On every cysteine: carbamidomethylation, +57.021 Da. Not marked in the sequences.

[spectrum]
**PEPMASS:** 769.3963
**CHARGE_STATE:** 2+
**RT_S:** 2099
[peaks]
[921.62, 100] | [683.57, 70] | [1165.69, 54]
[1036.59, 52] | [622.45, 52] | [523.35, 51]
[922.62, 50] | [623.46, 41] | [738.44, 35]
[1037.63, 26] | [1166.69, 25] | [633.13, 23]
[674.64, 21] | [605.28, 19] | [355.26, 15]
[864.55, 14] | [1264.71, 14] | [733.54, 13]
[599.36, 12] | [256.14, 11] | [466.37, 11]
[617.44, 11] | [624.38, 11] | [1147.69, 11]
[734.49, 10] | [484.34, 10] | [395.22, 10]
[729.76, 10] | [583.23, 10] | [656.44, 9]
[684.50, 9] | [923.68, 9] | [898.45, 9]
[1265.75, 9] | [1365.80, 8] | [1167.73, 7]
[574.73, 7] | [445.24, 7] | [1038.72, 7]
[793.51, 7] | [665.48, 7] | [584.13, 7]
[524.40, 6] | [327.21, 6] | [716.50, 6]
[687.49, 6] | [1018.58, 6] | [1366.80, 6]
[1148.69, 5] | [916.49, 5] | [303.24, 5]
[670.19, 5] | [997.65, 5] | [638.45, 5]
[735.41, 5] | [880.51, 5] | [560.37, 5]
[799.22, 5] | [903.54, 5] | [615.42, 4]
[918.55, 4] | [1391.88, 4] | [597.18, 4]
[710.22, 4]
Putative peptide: TATVEDGIEVGYRK
Probability correct: 0.99
Not ruled out: n/a
Modified residues: none
Error: -0.2 ppm
Matched intensity: 72%
Bonds covered: 11 of 13
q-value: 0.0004
Precursor neutral mass: 1536.778 Da
Ion assignments: y2 = 303.24; y3 = 466.37; y4 = 523.35; y5 = 622.45; y7 = 864.55; y8 = 921.62; y9 = 1036.59; y10 = 1165.69; y11 = 1264.71; y11++ = 633.13; y12 = 1365.80; y12++ = 683.57; b6 = 617.44; b9 = 916.49; b13 = 1391.88; y6-H2O = 733.54; y8-H2O = 903.54; y9-H2O = 1018.58; y10-H2O = 1147.69; y12-H2O++ = 674.64; b3-H2O = 256.14; b4-H2O = 355.26; b5-H2O = 484.34; b6-H2O = 599.36; b7-H2O = 656.44; b9-H2O = 898.45; b10-H2O = 997.65; y4 isotope = 524.40; y8 isotope = 922.62; y9 isotope = 1037.63; y10 isotope = 1166.69; y11 isotope = 1265.75; y12 isotope = 1366.80

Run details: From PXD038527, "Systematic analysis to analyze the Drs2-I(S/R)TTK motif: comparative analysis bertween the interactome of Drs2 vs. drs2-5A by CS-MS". Organism(s): Saccharomyces cerevisiae. Sample conditions: material: cells; treatment: DSSO crosslinking 2.5 mM; extract: GFP-Trap pull-down. Protease used: trypsin. The peptide ions were fragmented by CID; the mass spectrometer was LTQ Orbitrap Velos. Fragment masses are of low resolution, good to about 0.5 m/z.